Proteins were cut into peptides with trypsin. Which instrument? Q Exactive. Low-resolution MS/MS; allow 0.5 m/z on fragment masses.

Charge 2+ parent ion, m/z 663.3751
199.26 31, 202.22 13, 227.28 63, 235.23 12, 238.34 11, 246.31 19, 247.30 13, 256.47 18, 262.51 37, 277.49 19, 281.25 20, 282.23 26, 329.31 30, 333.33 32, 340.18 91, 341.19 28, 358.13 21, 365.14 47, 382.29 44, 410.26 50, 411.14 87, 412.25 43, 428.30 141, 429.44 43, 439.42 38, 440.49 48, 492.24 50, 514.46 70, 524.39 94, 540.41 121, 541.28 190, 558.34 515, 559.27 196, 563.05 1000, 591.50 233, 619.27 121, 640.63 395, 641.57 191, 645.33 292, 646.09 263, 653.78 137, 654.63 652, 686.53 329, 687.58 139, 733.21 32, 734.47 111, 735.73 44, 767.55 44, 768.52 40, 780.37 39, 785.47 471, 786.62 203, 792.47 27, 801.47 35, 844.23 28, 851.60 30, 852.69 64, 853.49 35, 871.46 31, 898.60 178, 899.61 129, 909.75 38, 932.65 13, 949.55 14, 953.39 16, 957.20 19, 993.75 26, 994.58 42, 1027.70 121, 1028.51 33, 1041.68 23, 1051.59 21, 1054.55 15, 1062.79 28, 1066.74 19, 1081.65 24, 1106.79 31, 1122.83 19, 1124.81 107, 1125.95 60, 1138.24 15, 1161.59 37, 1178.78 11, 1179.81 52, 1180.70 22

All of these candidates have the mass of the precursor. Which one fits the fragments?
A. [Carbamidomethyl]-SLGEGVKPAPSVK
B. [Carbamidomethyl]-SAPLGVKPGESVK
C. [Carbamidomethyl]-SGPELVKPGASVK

[Carbamidomethyl]-SGPELVKPGASVK, candidate C.

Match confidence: 85%
Labelled peaks: 246.31 y(2) +VK | 333.33 y(3) +S | 558.34 y(6) +PGA | 686.53 y(7) +K | 785.47 y(8) +V | 898.60 y(9) +L | 1027.70 y(10) +E | 514.46 y(10)^2 | 1124.81 y(11) +P | 563.05 y(11)^2 | 591.50 y(12)^2 +G | 428.30 b(4) | 541.28 b(5) +L | 640.63 b(6) +V | 993.75 b(10) | 1179.81 b(12) +SV | 540.41 y(6)-H2O | 767.55 y(8)-H2O | 1106.79 y(11)-H2O | 281.25 b(3)-H2O | 410.26 b(4)-H2O | 1161.59 b(12)-H2O | 654.63 precursor-H2O^2 | 429.44 b(4) M+1 | 559.27 y(6) M+1 | 641.57 b(6) M+1 | 687.58 y(7) M+1 | 786.62 y(8) M+1 | 899.61 y(9) M+1 | 1028.51 y(10) M+1 | 1125.95 y(11) M+1 | 1180.70 b(12) M+1